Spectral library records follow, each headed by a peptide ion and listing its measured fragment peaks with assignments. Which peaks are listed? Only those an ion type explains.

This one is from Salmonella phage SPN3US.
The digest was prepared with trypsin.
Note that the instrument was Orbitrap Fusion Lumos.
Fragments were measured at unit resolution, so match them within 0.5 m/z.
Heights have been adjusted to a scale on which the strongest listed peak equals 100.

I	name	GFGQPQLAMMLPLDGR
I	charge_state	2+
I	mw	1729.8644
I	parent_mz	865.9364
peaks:
(1341.7, 21) y12, (1116.7, 20) y10,
(1003.5, 45) y9, (932.5, 31) y8,
(801.5, 26) y7, (799.5, 11) b8,
(728.4, 14) b7, (700.4, 12) a7,
(671.4, 54) y12++, (670.4, 25) y6,
(558.3, 42) y5 isotope, (557.4, 100) y5,
(390.2, 20) b4, (372.2, 11) b4-H2O,
(347.3, 13) y3, (262.2, 22) b3,
(232.2, 50) y2, (214.3, 12) y2-H2O,
(205.2, 59) b2, (177.1, 40) a2,
(175.2, 12) y1, (120.2, 16) imm F
Reliability: 99%

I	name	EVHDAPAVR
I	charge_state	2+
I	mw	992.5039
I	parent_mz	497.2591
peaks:
(766.4, 2) y7 isotope, (765.4, 21) y7,
(629.4, 5) y6 isotope, (628.4, 81) y6,
(552.3, 4) b5, (534.3, 7) b5-H2O,
(514.2, 5) y5 isotope, (513.3, 60) y5,
(488.4, 33) parent-H2O++, (481.3, 7) b4,
(463.2, 13) b4-H2O, (453.2, 2) a4,
(442.3, 34) y4, (432.9, 8) y8++,
(425.2, 6) y4-NH3, (383.2, 100) y7++,
(367.3, 2) b3 isotope, (366.2, 13) b3,
(348.2, 16) b3-H2O, (274.2, 2) y2,
(211.1, 2) b2-H2O, (201.2, 19) a2,
(175.1, 19) y1, (158.1, 2) y1-NH3,
(110.1, 48) imm H
Reliability: 99%

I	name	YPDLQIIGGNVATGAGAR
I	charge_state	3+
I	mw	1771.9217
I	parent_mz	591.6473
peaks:
(1071.5, 36) b10, (843.5, 26) b7,
(816.4, 15) y9, (730.4, 45) b6,
(702.4, 23) y8, (617.3, 25) b5,
(603.4, 100) y7, (532.4, 100) y6,
(432.4, 16) y5 isotope, (431.3, 62) y5,
(374.3, 22) y4, (303.3, 17) y3,
(285.2, 17) y3-H2O, (229.2, 22) y2-NH3,
(175.2, 27) y1, (157.2, 15) y1-H2O,
(136.2, 36) imm Y
Reliability: 99%

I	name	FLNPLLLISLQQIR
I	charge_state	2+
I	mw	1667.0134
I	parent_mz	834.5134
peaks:
(1083.7, 29) y9, (970.6, 72) y8,
(857.5, 75) y7, (744.4, 85) y6,
(698.3, 19) b6, (657.4, 27) y5,
(585.3, 22) b5, (544.4, 37) y4,
(526.4, 19) y4-H2O, (472.3, 25) b4,
(399.3, 32) y3-NH3, (375.2, 42) b3,
(261.2, 86) b2, (233.2, 100) a2,
(175.1, 27) y1
Reliability: 99%